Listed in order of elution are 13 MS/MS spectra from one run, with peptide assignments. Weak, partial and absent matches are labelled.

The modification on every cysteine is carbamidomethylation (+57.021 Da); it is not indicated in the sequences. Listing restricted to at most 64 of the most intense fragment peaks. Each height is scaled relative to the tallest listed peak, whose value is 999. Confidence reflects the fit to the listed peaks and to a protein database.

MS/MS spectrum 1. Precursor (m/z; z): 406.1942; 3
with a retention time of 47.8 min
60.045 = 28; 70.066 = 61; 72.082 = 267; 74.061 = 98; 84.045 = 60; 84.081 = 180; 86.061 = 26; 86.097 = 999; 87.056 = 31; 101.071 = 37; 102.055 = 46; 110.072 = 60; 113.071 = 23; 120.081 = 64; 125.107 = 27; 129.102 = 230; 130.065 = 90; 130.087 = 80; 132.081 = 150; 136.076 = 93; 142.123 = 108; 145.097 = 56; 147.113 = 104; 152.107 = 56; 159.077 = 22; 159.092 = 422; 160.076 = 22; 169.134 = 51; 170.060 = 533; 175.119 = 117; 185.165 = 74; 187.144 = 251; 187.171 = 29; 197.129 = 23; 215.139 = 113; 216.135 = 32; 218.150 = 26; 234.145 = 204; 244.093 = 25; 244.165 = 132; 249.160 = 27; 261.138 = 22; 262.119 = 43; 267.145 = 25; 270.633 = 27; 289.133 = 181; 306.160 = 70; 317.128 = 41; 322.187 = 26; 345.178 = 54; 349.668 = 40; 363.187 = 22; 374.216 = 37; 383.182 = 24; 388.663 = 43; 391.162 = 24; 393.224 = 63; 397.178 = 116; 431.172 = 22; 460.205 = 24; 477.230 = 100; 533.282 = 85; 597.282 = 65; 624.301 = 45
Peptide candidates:
- HKQMTNNESK 45%
Ion assignments:
60.045 = 28 [S immonium]; 70.066 = 61 [n/a]; 72.082 = 267 [n/a]; 74.061 = 98 [y1^2+]; 84.045 = 60 [E-18 immonium]; 84.081 = 180 [K-17 immonium]; 86.061 = 26 [n/a]; 86.097 = 999 [n/a]; 87.056 = 31 [N immonium]; 101.071 = 37 [Q immonium]; 102.055 = 46 [E immonium]; 110.072 = 60 [H immonium]; 113.071 = 23 [n/a]; 120.081 = 64 [n/a]; 125.107 = 27 [n/a]; 129.102 = 230 [y1-18]; 130.065 = 90 [n/a]; 130.087 = 80 [y1-17]; 132.081 = 150 [n/a]; 136.076 = 93 [n/a]; 142.123 = 108 [n/a]; 145.097 = 56 [n/a]; 147.113 = 104 [y1]; 152.107 = 56 [n/a]; 159.077 = 22 [n/a]; 159.092 = 422 [n/a]; 160.076 = 22 [n/a]; 169.134 = 51 [n/a]; 170.060 = 533 [n/a]; 175.119 = 117 [n/a]; 185.165 = 74 [n/a]; 187.144 = 251 [n/a]; 187.171 = 29 [n/a]; 197.129 = 23 [n/a]; 215.139 = 113 [n/a]; 216.135 = 32 [y2-18]; 218.150 = 26 [n/a]; 234.145 = 204 [y2]; 244.093 = 25 [n/a]; 244.165 = 132 [n/a]; 249.160 = 27 [n/a]; 261.138 = 22 [n/a]; 262.119 = 43 [n/a]; 267.145 = 25 [n/a]; 270.633 = 27 [n/a]; 289.133 = 181 [n/a]; 306.160 = 70 [n/a]; 317.128 = 41 [n/a]; 322.187 = 26 [n/a]; 345.178 = 54 [y3-18]; 349.668 = 40 [n/a]; 363.187 = 22 [y3]; 374.216 = 37 [n/a]; 383.182 = 24 [n/a]; 388.663 = 43 [n/a]; 391.162 = 24 [n/a]; 393.224 = 63 [n/a]; 397.178 = 116 [n/a]; 431.172 = 22 [n/a]; 460.205 = 24 [y4-17]; 477.230 = 100 [y4]; 533.282 = 85 [n/a]; 597.282 = 65 [n/a]; 624.301 = 45 [n/a]

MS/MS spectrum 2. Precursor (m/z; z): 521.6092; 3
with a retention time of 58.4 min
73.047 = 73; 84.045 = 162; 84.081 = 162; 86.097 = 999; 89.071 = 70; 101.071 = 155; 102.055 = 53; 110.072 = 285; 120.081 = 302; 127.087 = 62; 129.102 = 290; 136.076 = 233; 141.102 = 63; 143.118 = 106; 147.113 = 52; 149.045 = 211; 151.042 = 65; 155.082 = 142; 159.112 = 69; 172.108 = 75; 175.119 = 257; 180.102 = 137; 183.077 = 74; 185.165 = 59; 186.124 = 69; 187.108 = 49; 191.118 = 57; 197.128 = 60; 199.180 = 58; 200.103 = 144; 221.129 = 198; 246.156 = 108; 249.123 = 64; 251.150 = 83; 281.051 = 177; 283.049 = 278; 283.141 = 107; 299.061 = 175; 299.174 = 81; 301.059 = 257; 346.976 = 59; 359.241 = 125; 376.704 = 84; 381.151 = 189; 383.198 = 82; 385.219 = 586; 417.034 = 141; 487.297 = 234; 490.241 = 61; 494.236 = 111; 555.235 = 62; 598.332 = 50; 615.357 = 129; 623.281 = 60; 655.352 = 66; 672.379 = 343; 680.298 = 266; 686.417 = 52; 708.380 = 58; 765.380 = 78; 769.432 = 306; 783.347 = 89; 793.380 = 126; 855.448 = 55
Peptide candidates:
- DQHLEGLPGQQIAR picked at isotope +1 90%
PTMs: none
Ion assignments:
73.047 = 73 [n/a]; 84.045 = 162 [E-18 immonium]; 84.081 = 162 [n/a]; 86.097 = 999 [L/I immonium]; 89.071 = 70 [n/a]; 101.071 = 155 [Q immonium]; 102.055 = 53 [E immonium]; 110.072 = 285 [H immonium]; 120.081 = 302 [n/a]; 127.087 = 62 [int(PG-28)]; 129.102 = 290 [n/a]; 136.076 = 233 [n/a]; 141.102 = 63 [n/a]; 143.118 = 106 [n/a]; 147.113 = 52 [n/a]; 149.045 = 211 [n/a]; 151.042 = 65 [n/a]; 155.082 = 142 [int(PG)]; 159.112 = 69 [n/a]; 172.108 = 75 [n/a]; 175.119 = 257 [y1]; 180.102 = 137 [n/a]; 183.077 = 74 [n/a]; 185.165 = 59 [n/a]; 186.124 = 69 [n/a]; 187.108 = 49 [n/a]; 191.118 = 57 [n/a]; 197.128 = 60 [n/a]; 199.180 = 58 [n/a]; 200.103 = 144 [n/a]; 221.129 = 198 [n/a]; 246.156 = 108 [y2]; 249.123 = 64 [n/a]; 251.150 = 83 [int(HL)]; 281.051 = 177 [n/a]; 283.049 = 278 [n/a]; 283.141 = 107 [int(PGQ)]; 299.061 = 175 [n/a]; 299.174 = 81 [n/a]; 301.059 = 257 [n/a]; 346.976 = 59 [n/a]; 359.241 = 125 [y3]; 376.704 = 84 [y7-17^2+]; 381.151 = 189 [b3]; 383.198 = 82 [n/a]; 385.219 = 586 [y7^2+]; 417.034 = 141 [n/a]; 487.297 = 234 [y4]; 490.241 = 61 [n/a]; 494.236 = 111 [b4]; 555.235 = 62 [n/a]; 598.332 = 50 [y5-17]; 615.357 = 129 [y5]; 623.281 = 60 [b5]; 655.352 = 66 [y6-17]; 672.379 = 343 [y6]; 680.298 = 266 [b6]; 686.417 = 52 [n/a]; 708.380 = 58 [n/a]; 765.380 = 78 [n/a]; 769.432 = 306 [y7]; 783.347 = 89 [n/a]; 793.380 = 126 [b7]; 855.448 = 55 [n/a]

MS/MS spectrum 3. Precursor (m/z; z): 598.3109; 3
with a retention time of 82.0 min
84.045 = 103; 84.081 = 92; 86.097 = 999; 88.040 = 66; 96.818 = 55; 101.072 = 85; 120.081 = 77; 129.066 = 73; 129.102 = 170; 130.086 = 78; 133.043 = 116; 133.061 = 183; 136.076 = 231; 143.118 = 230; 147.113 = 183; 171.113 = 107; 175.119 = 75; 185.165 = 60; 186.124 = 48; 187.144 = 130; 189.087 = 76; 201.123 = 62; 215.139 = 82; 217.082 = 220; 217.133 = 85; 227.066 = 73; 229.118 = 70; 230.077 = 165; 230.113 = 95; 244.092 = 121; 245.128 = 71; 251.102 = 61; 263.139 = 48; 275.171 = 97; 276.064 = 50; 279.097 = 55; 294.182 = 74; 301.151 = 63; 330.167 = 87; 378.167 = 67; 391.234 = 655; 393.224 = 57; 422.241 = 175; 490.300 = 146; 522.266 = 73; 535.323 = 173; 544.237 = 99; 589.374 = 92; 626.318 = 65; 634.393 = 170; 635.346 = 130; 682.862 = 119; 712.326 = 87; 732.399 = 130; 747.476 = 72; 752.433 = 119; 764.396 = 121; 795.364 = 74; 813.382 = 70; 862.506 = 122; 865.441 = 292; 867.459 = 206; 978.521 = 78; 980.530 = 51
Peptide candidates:
- DQGKDPATLDYVVPFK 99%
PTMs: none
Source protein: Glucose-6-phosphate isomerase (pgi, P0A6T2)
Species: Escherichia coli
Ion assignments:
84.045 = 103 [Q-17 immonium]; 84.081 = 92 [K-17 immonium]; 86.097 = 999 [L/I immonium]; 88.040 = 66 [a1]; 96.818 = 55 [n/a]; 101.072 = 85 [Q immonium]; 120.081 = 77 [F immonium]; 129.066 = 73 [n/a]; 129.102 = 170 [y1-18]; 130.086 = 78 [y1-17]; 133.043 = 116 [n/a]; 133.061 = 183 [n/a]; 136.076 = 231 [Y immonium]; 143.118 = 230 [n/a]; 147.113 = 183 [y1]; 171.113 = 107 [n/a]; 175.119 = 75 [n/a]; 185.165 = 60 [n/a]; 186.124 = 48 [int(GK)]; 187.144 = 130 [int(TL-28)]; 189.087 = 76 [n/a]; 201.123 = 62 [int(LD-28)]; 215.139 = 82 [int(TL)]; 217.082 = 220 [n/a]; 217.133 = 85 [int(PF-28)]; 227.066 = 73 [b2-17]; 229.118 = 70 [int(LD)]; 230.077 = 165 [n/a]; 230.113 = 95 [n/a]; 244.092 = 121 [b2]; 245.128 = 71 [int(PF)]; 251.102 = 61 [int(DY-28)]; 263.139 = 48 [int(YV)]; 275.171 = 97 [n/a]; 276.064 = 50 [n/a]; 279.097 = 55 [int(DY)]; 294.182 = 74 [y2]; 301.151 = 63 [int(GKD)]; 330.167 = 87 [n/a]; 378.167 = 67 [int(DYV)]; 391.234 = 655 [y3]; 393.224 = 57 [n/a]; 422.241 = 175 [n/a]; 490.300 = 146 [y4]; 522.266 = 73 [n/a]; 535.323 = 173 [n/a]; 544.237 = 99 [b5]; 589.374 = 92 [y5]; 626.318 = 65 [n/a]; 634.393 = 170 [n/a]; 635.346 = 130 [n/a]; 682.862 = 119 [y12^2+]; 712.326 = 87 [b7]; 732.399 = 130 [n/a]; 747.476 = 72 [n/a]; 752.433 = 119 [y6]; 764.396 = 121 [n/a]; 795.364 = 74 [b8-18]; 813.382 = 70 [b8]; 862.506 = 122 [n/a]; 865.441 = 292 [n/a]; 867.459 = 206 [y7]; 978.521 = 78 [n/a]; 980.530 = 51 [n/a]
Likely co-fragmented peptide: TDITELEAFR/2 at m/z 597.80, with y1 175.119, b2 217.082, b3 330.167, y3 393.224, y4 522.266, y5 635.346, y6 764.396, y7 865.441, y8 978.521

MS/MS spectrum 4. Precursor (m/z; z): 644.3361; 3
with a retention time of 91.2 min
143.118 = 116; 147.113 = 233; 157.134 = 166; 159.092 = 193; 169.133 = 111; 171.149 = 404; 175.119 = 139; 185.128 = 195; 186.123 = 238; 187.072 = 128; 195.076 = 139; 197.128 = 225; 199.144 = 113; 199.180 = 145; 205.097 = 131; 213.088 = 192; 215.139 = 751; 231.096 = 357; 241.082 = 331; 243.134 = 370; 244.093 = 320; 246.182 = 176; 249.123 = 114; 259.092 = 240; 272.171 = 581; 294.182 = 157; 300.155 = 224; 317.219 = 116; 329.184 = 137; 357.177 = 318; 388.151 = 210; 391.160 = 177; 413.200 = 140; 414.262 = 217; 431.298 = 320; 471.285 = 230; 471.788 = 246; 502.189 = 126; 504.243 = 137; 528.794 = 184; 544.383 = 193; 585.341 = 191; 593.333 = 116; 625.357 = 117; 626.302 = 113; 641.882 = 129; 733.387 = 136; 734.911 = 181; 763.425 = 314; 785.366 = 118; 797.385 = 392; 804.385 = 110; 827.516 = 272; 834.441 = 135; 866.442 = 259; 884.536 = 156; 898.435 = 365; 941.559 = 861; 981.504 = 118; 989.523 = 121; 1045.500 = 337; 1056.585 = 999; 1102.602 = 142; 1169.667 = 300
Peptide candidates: unidentified

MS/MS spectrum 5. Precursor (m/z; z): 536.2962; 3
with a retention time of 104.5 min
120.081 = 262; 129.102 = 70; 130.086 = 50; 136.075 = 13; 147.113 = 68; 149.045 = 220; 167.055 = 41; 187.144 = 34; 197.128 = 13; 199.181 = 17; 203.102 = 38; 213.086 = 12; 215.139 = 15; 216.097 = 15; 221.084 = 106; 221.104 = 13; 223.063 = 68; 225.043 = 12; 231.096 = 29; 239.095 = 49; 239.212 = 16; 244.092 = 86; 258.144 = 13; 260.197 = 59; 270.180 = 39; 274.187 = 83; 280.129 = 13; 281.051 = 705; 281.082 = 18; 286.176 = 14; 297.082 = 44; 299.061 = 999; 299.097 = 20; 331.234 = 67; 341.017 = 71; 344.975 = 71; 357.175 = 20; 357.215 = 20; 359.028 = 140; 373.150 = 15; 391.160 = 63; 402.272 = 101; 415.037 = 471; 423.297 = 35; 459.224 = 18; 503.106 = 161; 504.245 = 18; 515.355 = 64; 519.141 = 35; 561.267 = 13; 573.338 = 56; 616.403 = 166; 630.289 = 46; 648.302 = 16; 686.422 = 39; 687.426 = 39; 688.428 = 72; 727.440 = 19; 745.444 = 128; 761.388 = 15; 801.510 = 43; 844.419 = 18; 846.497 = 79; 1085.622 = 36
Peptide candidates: unidentified

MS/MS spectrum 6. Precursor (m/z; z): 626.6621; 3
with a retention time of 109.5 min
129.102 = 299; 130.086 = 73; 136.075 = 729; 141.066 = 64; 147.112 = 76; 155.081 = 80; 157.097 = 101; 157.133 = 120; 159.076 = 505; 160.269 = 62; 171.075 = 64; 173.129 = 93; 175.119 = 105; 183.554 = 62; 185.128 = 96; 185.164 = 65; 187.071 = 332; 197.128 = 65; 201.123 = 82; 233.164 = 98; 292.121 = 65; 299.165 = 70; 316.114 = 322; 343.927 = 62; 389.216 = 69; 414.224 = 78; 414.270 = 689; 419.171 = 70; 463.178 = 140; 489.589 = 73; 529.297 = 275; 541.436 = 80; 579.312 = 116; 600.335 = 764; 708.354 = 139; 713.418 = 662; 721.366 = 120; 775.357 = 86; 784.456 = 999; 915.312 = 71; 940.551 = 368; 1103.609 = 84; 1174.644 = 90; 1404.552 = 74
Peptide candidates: unknown

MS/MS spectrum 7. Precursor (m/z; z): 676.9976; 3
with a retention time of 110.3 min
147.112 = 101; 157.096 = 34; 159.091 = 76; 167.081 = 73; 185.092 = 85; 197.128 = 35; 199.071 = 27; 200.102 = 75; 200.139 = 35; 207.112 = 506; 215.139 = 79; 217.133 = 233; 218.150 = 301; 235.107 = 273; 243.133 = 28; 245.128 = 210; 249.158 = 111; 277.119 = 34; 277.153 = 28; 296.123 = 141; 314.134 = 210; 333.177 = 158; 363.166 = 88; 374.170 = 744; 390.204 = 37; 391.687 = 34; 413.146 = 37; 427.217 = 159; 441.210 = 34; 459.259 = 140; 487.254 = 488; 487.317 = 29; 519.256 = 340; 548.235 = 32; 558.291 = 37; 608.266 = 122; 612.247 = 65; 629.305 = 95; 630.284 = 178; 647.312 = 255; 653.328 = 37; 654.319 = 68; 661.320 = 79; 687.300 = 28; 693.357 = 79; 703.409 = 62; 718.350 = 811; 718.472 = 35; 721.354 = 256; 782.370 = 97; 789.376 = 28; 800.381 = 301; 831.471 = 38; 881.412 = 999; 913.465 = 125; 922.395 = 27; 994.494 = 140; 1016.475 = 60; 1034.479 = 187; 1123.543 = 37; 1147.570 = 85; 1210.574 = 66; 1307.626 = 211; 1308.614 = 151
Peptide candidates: unassigned
A peptide near this m/z would explain some peaks: YAPFEIPSEIYAQWDAK/3 at m/z 676.66, with y1 147.112, y2 218.150, b2 235.107, y3 333.177, y4 519.256, y5 647.312, y6 718.350, b6 721.354, y7 881.412, y8 994.494, b9 1034.479, y9 1123.543, b10 1147.570, y10 1210.574, y11 1307.626

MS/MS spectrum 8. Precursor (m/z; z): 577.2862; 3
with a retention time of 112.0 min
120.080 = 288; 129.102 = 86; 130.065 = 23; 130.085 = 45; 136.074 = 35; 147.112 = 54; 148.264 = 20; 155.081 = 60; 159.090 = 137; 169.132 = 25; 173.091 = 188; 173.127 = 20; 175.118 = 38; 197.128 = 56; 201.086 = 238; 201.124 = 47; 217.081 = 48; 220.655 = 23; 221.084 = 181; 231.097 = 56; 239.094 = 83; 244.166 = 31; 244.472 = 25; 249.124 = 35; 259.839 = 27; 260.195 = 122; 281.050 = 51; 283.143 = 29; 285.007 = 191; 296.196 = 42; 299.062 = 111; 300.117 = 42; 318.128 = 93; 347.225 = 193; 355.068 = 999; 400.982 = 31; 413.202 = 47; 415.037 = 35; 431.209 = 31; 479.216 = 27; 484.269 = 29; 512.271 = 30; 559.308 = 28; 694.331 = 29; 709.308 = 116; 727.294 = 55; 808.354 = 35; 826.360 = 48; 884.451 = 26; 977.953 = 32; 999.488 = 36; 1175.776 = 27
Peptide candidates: no confident match

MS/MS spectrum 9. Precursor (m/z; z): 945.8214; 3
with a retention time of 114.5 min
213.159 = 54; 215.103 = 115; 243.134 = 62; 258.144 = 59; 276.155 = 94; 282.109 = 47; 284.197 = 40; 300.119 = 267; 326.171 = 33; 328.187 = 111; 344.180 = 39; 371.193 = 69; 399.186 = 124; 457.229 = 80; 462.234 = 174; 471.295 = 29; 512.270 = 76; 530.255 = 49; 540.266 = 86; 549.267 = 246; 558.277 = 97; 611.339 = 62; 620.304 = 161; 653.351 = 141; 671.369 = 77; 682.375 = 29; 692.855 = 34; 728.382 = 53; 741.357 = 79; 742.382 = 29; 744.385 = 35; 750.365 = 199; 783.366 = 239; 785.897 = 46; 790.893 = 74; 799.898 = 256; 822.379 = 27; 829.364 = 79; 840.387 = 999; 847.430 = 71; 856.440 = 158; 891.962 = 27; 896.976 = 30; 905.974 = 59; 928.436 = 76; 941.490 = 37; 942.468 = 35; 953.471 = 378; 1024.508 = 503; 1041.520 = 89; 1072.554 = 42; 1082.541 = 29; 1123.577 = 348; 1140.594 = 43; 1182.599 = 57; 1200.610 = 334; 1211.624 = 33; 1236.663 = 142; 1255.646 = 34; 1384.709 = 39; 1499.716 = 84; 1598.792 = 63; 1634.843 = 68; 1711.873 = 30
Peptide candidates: none found

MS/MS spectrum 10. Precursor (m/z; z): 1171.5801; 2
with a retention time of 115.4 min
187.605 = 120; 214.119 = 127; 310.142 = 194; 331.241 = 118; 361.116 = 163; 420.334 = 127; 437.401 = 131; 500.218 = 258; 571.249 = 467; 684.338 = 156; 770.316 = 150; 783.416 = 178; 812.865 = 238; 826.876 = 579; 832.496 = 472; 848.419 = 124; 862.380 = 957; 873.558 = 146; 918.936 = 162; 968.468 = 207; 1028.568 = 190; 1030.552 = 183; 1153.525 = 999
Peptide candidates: unassigned

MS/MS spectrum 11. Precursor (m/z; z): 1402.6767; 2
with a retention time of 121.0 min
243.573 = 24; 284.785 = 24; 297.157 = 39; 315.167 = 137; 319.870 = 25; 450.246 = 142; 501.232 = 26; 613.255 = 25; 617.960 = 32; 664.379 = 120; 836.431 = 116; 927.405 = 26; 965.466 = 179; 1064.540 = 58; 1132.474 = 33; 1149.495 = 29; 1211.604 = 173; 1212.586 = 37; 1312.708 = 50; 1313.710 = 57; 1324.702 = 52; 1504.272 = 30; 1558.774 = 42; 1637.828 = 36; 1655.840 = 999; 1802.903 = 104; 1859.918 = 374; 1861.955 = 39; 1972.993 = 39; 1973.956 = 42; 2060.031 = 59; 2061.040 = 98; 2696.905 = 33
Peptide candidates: unidentified

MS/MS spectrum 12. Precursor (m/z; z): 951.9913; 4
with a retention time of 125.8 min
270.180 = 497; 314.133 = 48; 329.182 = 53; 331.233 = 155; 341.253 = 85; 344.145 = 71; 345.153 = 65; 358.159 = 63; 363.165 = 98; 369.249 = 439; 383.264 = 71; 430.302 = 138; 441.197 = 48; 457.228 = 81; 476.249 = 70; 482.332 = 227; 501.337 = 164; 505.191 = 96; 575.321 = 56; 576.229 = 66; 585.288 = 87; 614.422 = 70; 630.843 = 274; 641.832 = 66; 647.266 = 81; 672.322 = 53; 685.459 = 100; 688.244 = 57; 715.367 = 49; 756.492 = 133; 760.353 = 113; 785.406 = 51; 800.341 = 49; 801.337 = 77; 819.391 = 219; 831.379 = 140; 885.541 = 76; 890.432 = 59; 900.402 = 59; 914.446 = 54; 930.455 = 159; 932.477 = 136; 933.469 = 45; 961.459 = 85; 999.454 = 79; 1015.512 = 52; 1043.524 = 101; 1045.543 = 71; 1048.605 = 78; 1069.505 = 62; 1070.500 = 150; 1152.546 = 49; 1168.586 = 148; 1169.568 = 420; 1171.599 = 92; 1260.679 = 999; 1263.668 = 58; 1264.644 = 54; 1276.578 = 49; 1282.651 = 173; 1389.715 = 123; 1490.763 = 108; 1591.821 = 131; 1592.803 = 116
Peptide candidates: not identified

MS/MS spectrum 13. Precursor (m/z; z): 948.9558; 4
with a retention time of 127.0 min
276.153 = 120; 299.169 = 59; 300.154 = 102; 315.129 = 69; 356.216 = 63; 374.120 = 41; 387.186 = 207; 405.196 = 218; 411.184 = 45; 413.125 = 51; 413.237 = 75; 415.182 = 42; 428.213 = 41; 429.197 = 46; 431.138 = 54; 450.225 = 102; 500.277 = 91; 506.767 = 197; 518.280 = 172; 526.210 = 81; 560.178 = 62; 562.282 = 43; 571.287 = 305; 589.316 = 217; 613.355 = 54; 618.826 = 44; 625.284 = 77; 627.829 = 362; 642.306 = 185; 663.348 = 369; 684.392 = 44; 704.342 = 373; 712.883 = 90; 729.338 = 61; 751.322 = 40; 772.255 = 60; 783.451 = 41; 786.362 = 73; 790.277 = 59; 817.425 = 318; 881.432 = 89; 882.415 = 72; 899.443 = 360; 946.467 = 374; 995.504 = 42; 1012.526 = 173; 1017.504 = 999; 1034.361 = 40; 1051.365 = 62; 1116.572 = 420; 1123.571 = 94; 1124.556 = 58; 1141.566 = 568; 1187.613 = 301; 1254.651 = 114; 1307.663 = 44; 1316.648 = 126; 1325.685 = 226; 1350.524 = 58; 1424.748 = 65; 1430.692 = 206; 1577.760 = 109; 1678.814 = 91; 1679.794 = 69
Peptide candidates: unknown

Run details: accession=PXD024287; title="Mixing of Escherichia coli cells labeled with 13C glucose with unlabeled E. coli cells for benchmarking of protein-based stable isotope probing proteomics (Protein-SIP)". Biological source: Escherichia coli. Peptides were generated by digestion with trypsin. Mass spectrometer: Q Exactive Plus. Fragmentation method: HCD.